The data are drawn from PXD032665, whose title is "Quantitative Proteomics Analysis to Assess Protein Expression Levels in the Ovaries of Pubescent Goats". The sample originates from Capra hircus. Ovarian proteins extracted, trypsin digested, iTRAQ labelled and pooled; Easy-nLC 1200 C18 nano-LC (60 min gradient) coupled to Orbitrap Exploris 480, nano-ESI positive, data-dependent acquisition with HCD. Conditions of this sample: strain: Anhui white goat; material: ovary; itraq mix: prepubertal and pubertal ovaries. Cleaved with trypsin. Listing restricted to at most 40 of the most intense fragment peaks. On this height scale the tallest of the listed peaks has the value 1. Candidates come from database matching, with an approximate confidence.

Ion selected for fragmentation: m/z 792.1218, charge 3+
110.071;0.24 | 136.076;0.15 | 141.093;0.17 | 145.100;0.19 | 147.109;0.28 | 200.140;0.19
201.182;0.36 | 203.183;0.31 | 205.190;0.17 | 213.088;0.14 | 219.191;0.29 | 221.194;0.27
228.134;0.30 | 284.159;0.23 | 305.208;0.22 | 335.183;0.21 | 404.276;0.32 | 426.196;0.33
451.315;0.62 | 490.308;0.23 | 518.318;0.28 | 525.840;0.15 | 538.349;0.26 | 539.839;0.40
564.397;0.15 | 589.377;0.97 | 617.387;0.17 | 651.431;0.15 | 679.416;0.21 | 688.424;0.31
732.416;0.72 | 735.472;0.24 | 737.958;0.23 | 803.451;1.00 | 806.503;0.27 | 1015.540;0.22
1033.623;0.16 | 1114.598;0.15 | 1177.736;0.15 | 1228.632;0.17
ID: [+304.2054]-VNVDAPN[+0.9840]VNIGGLAGNLK[+304.2054]
Probability: 95%
Lower-ranked matches: none found
PTMs: an iTRAQ 8-plex tag on the N-terminus, deamidation on N7 and an iTRAQ 8-plex tag on K18; Monoisotopic mass: 2373.3477 Da; Matched intensity: 46%; Neutral mass: 2373.344 Da; Stretches of unproven order: P6-N7, G11-L13, G15-N16
Peak labels: 228.134 [int. IGG] | 305.208 [whole tag] | 404.276 [b1] | 426.196 [int. PN[+0.9840]VN] | 451.315 [y1] | 518.318 [b2] | 564.397 [y2] | 617.387 [b3] | 732.416 [b4] | 735.472 [y4] | 803.451 [b5] | 806.503 [y5] | 1015.540 [b7] | 1033.623 [y8] | 1114.598 [b8] | 1228.632 [b9]